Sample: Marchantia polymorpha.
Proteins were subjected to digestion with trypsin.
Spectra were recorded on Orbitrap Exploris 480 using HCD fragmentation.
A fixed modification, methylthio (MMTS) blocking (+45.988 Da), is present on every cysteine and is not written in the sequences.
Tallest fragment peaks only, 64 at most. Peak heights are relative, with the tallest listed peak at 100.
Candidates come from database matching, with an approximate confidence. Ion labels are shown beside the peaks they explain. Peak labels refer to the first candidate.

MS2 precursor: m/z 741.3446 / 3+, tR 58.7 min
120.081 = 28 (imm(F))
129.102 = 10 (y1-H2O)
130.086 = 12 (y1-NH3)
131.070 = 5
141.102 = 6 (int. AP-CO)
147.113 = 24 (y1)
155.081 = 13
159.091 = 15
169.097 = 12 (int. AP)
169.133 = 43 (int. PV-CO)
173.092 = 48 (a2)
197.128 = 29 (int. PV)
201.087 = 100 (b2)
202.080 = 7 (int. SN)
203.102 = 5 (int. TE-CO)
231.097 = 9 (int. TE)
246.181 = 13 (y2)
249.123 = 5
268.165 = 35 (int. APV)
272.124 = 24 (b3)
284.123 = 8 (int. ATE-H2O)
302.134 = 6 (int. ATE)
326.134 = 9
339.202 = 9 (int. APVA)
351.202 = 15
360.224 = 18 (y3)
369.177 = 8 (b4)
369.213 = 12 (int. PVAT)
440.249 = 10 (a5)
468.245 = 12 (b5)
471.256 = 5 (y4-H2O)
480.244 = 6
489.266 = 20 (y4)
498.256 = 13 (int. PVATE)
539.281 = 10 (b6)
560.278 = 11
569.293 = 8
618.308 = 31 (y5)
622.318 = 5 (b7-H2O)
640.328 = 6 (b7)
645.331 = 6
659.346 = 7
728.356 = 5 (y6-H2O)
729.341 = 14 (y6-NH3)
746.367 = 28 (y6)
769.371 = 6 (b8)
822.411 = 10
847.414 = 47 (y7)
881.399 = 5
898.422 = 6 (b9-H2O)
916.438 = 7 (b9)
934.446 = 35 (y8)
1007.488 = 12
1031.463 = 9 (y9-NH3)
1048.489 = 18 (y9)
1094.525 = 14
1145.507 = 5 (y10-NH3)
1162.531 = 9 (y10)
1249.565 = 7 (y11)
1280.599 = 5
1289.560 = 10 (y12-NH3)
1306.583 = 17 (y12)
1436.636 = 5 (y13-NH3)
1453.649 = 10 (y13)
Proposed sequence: AEAPVATEFGSNNSTQEENVK
P(correct): 99%
PTMs: none | Formula: C92H144N26O38 | Theoretical neutral mass: 2221.0135 Da | Matched intensity: 85% | From protein: Uncharacterized protein (AXG93_163s1270, A0A176VCA7) | Position in protein: 1203-1223 | Organism: Marchantia polymorpha | Residues whose order the peaks leave open: A1-E2